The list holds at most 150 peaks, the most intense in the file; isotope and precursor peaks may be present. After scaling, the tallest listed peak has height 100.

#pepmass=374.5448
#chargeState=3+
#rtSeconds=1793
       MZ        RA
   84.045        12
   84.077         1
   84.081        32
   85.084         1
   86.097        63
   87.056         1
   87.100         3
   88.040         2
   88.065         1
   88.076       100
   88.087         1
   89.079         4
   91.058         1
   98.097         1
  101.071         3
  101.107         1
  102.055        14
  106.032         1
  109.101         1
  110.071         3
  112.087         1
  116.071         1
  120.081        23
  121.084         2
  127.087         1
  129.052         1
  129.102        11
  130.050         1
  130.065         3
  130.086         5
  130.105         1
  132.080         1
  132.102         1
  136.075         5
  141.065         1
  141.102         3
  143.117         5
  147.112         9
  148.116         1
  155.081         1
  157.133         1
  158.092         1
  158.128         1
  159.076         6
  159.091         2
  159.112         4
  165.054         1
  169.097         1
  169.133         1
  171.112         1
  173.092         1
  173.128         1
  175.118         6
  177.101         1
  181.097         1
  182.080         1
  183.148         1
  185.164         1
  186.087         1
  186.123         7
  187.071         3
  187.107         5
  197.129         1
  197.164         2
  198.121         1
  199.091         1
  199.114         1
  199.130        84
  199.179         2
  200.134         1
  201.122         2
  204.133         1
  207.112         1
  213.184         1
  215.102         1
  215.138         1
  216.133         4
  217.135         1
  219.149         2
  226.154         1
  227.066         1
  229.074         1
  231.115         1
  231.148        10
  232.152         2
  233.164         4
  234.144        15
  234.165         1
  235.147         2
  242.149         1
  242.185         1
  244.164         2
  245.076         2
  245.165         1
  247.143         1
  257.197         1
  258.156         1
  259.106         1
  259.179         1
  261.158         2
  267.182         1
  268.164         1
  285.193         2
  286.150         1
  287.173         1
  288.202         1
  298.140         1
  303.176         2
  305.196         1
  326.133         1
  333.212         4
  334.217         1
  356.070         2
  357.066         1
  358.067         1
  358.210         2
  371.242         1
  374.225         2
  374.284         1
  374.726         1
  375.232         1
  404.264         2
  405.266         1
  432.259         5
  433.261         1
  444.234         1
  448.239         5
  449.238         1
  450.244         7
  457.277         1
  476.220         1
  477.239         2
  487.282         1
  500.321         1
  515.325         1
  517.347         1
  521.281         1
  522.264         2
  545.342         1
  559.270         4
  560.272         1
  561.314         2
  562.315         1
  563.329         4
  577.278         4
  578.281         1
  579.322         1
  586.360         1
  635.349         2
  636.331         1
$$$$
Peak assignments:
y(1)	147.112
y(2)	234.144
y(3)	333.212
y(4)	448.239
y(5)	577.278
b(1)	186.123
b(2)	285.193
b(3)	432.259
b(4)	545.342
y(1)-H2O	129.102
y(1)-NH3	130.086
y(2)-H2O	216.133
y(5)-H2O	559.270
b(2)-H2O	267.182
b(2)-NH3	268.164
a(1)	158.128
a(2)	257.197
a(3)	404.264
a(4)	517.347
parent++	561.314
Imm-E-H2O	84.045
Imm-K-NH3	84.081
Imm-L/I	86.097
Imm-D	88.040
Imm-K	101.107
Imm-E	102.055
Imm-F	120.081
Imm-K-NH3 isotope	85.084
Imm-L/I isotope	87.100
Imm-F isotope	121.084
y(1) isotope	148.116
y(2)-H2O isotope	217.135
y(2) isotope	235.147
y(3) isotope	334.217
a(3) isotope	405.266
b(3) isotope	433.261
y(4) isotope	449.238
y(5)-H2O isotope	560.272
y(5) isotope	578.281
Putative peptide: [Carbamidomethyl]-KVFIEDVSK
Estimated confidence: 65%
Close rivals: K[Carbamidomethyl]VFIEDVSK, probability 10%
Neutral mass: 1120.613 Da

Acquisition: Experimental condition: genotype: wild type; material: liver. Digestion protease: trypsin. Fragment ions were generated by HCD.